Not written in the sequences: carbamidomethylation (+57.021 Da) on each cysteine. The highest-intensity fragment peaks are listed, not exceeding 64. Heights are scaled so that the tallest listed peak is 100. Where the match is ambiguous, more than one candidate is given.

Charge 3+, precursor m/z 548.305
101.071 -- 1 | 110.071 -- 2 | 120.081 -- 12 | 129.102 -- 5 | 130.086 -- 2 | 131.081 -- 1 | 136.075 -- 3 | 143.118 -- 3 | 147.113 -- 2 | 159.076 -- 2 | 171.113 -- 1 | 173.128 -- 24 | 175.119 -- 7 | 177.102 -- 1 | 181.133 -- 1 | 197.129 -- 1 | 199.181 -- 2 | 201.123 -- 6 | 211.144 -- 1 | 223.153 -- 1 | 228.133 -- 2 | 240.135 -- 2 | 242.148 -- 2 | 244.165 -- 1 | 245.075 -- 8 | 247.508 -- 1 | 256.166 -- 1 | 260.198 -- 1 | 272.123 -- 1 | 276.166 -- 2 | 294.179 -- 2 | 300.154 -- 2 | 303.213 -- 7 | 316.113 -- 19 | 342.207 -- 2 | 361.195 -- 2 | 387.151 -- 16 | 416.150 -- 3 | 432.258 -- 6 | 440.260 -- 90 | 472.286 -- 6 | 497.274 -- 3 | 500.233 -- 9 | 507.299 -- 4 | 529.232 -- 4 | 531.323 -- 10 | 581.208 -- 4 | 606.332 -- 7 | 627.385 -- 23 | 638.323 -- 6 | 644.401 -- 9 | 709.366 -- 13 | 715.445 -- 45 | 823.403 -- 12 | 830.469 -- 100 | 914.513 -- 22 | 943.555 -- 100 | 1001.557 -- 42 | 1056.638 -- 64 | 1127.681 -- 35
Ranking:
- TVDEAALIDALVEKR: 99%
Modified residues: none
Elemental formula: C71H123N19O25
Calculated monoisotopic mass: 1641.8938 Da
Share of listed intensity explained: 64%
Backbone bonds with an ion: 11 of 14
From protein: D-isomer specific 2-hydroxyacid dehydrogenase NAD-binding domain-containing protein (PPAR00522_LOCUS17752, A0A7S0YLA2)
Position in protein: 253-267
Neutral mass: 1641.893 Da
Order not fixed by the main ion series: T1-V2, D3-A5
Assignments: a2 = 173.128, y1 = 175.119, b2 = 201.123, int(DE) = 245.075, int(AAL) = 256.166, int(EAA) = 272.123, int(IDA) = 300.154, y2 = 303.213, int(DEA) = 316.113, int(DEAA) = 387.151, y3 = 432.258, y8(2+) = 472.286, y4 = 531.323, y5-NH3 = 627.385, y5 = 644.401, y6 = 715.445, y7 = 830.469, y8 = 943.555, y9 = 1056.638, y10 = 1127.681

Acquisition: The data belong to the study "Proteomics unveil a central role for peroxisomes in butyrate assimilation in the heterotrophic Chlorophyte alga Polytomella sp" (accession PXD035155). Sample species: Polytomella sp. SAG 198.80. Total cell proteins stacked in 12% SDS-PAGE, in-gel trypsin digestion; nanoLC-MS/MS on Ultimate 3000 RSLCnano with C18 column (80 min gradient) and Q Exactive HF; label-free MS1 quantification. Sample details: strain: SAG 198.80; material: cells; medium: HBP medium with butyrate (1 gC/L); time: exponential growth phase. Peptides were produced with trypsin as the protease. Instrument = Q Exactive HF.